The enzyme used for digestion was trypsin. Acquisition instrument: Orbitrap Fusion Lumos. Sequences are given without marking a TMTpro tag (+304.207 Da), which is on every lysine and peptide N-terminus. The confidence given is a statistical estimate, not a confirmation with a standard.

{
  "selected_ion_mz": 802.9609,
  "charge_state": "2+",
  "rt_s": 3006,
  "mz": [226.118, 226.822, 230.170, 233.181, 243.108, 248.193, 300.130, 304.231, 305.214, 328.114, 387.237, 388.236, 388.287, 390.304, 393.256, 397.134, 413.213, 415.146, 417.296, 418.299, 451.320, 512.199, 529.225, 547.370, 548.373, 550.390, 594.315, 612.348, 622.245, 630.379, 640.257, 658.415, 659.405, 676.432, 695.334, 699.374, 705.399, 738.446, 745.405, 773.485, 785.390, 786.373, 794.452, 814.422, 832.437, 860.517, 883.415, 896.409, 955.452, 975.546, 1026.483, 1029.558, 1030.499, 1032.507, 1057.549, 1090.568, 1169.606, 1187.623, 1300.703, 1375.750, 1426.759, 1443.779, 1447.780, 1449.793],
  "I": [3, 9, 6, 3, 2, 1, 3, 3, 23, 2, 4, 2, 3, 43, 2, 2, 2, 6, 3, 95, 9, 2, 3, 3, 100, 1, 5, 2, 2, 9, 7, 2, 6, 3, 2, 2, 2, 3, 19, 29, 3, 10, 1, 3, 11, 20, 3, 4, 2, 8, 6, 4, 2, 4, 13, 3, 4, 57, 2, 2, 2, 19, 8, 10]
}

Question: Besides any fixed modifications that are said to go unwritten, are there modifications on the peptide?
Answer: No modification to report.

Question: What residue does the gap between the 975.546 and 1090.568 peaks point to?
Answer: The residue matching the gap of 115.022 is aspartate (D), residue mass 115.027.

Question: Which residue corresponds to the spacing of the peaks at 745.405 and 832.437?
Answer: Here the gap is 87.032, a match for serine (S) with its residue mass of 87.032.

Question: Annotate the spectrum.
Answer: 451.320: y1; 548.373: y2; 676.432: y3; 773.485: y4; 860.517: y5; 975.546: y6; 1090.568: y7; 1187.623: y8; 594.315: y8^2; 418.299: b1; 630.379: b3; 745.405: b4; 832.437: b5; 1057.549: b7; 659.405: y3-NH3; 1169.606: y8-H2O; 814.422: b5-H2O; 390.304: a1; 1029.558: a7; 794.452: precursor-NH3^2; 226.118: int PQ; 328.114: int PDD; 415.146: int PDDS; 512.199: int PDDSP; 640.257: int PDDSPQ; 305.214: intact tag

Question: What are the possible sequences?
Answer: {"IPDDSPQPK": "99%"}

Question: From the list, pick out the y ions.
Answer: y1, y2, y3, y4, y5, y6, y7 and y8.

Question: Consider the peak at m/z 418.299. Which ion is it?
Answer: Ion: b1. m/z: 418.299. Corresponds to the first residue (I), charge 1+.

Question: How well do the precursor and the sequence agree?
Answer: From the calculated m/z, 802.9606, an error of +0.4 ppm follows.